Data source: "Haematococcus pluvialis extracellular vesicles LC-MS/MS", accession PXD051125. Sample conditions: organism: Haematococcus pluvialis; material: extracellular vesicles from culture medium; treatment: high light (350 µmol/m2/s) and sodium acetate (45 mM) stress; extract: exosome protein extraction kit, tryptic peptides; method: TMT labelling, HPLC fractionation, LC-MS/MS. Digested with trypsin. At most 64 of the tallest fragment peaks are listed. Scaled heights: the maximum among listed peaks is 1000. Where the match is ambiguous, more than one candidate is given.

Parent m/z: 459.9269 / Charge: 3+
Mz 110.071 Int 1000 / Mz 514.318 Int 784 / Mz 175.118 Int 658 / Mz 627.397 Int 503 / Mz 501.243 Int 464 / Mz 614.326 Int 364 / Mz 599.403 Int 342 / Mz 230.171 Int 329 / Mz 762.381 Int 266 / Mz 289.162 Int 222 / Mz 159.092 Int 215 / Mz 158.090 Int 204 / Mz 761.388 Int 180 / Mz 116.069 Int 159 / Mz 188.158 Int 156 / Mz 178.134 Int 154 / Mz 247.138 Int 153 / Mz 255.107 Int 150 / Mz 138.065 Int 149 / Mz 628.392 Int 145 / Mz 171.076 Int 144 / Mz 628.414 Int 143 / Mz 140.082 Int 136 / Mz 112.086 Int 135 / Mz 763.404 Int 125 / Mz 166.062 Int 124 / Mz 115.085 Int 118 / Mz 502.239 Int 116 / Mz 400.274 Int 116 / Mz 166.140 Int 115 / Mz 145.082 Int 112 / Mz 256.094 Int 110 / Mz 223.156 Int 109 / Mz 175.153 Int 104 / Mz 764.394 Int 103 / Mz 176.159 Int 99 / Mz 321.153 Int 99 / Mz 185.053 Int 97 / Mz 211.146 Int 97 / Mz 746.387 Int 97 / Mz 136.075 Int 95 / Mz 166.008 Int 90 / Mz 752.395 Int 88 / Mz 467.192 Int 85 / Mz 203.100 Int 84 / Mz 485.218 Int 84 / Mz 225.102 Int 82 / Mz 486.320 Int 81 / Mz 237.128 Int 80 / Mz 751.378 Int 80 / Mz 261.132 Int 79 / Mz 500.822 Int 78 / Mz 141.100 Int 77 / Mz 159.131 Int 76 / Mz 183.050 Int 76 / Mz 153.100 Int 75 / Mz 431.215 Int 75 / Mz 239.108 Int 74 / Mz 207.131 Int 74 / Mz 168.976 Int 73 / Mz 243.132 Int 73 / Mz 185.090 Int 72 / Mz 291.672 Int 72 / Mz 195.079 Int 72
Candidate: [+229.1629]-AVNIHLPDNR
Posterior probability: 0.90
Not ruled out: nothing close
Mods: a TMT 6/10/11-plex tag on the N-terminus
Calculated mass: 1376.7727 Da
Error: -10.0 ppm
Matched intensity: 50%
Cleavages seen: 7 of 9
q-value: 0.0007
Protein match: Putative lipid kinase (HaLaN_08498, A0A699Z158)
Protein positions: 172-181
Neutral mass: 1376.759 Da
Ion assignments: imm H at 110.071, imm R-NH3 at 112.086, y2++ at 145.082, y1-NH3 at 158.090, y1 at 175.118, cleaved tag at 230.171, y2 at 289.162, b2 at 400.274, a3 at 486.320, y4 at 501.243, b3 at 514.318, a4 at 599.403, y5 at 614.326, b4 at 627.397, y6 at 751.378